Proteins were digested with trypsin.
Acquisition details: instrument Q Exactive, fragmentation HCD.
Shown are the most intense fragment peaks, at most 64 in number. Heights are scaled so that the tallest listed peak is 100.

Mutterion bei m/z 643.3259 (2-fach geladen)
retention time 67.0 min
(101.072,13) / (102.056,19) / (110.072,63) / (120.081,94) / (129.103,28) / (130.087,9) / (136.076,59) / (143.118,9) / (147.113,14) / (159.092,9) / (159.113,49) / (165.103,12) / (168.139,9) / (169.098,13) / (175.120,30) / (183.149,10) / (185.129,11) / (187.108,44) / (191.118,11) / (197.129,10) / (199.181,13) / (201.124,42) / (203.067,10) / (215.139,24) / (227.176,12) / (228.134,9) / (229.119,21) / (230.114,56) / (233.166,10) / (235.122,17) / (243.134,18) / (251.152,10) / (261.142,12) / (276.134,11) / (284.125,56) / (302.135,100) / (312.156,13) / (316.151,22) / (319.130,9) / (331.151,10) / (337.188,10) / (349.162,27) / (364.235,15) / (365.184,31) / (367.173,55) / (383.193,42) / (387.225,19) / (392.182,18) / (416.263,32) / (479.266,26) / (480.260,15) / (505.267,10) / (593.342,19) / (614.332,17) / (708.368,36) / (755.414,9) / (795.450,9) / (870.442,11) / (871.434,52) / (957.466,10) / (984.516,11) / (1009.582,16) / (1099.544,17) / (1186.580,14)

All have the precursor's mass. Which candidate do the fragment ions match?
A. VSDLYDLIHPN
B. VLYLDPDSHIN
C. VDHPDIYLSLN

Option A: VSDLYDLIHPN. Matched b and y fragment ions: 11 for A, 1 for B and 1 for C.

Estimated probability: 99%
Ions assigned: 302.14 b3 | 110.07 imm H | 136.08 imm Y | 230.11 y2 | 284.13 b3-18 | 367.17 y3 | 871.43 y7 | 159.11 a2 | 187.11 b2 | 201.12 internal DL-28 | 708.37 y6 | 349.16 y3-18 | 479.27 internal DLIH | 316.15 internal SDL | 229.12 internal DL | 593.34 y5 | 392.18 internal DLY | 1099.54 y9 | 480.26 y4 | 364.24 internal LIH | 1186.58 y10 | 169.10 b2-18 | 199.18 internal LI-28 | 227.18 internal LI | 984.52 y8 | 505.27 internal LYDL | 251.15 internal IH | 203.07 internal SD